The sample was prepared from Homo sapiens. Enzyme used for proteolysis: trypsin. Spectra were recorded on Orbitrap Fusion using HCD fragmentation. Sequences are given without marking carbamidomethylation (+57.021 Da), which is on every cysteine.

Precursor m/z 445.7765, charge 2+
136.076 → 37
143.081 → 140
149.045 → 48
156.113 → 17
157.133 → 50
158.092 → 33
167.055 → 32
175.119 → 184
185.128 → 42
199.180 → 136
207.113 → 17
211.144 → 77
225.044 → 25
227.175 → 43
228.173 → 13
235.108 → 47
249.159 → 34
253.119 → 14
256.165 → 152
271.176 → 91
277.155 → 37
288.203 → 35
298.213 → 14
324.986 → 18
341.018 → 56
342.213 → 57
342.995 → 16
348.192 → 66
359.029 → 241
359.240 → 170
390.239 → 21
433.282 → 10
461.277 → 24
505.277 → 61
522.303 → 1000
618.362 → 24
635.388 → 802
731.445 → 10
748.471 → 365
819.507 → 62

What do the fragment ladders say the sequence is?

The precursor appears at m/z 445.7765 with charge 2+; its neutral mass is 889.538 Da.

In the y series, reading runs from the C-terminus and begins at water plus a proton (19.018):
y1 175.119: +156.101 = R
y2 288.203: +113.084 = L/I
y3 359.240: +71.037 = A
y4 522.303: +163.063 = Y
y5 635.388: +113.085 = L/I
y6 748.471: +113.083 = L/I
y7 819.507: +71.036 = A
The gap from the last y ion to the whole peptide (MH+) is 71.04, which corresponds to A

b ladder from the N-terminus, baseline proton = 1.007:
b2 143.081: +142.074 = possibly A + A
b3 256.165: +113.084 = L/I

The peptide that matches is AALLYALR, with a calculated mass of 889.539 Da. The steps do not tell L from I, so the letters chosen there are not shown by the ladders.

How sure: 99%
Interpreted peaks: 522.303 (y4+) | 635.388 (y5+) | 748.471 (y6+) | 175.119 (y1+) | 359.240 (y3+) | 256.165 (b3+) | 143.081 (b2+) | 199.180 (internal LL-CO) | 271.176 (y2-NH3+) | 348.192 (internal LYA) | 819.507 (y7+) | 505.277 (y4-NH3+) | 342.213 (y3-NH3+) | 157.133 (internal AL-CO) | 235.108 (internal YA) | 227.175 (internal LL) | 185.128 (internal AL) | 136.076 (imm(Y)) | 277.155 (internal LY) | 288.203 (y2+) | 249.159 (internal LY-CO) | 158.092 (y1-NH3+) | 618.362 (y5-NH3+) | 461.277 (internal ALLY) | 390.239 (internal LLY) | 207.113 (internal YA-CO) | 298.213 (internal ALL) | 228.173 (a3+) | 731.445 (y6-NH3+)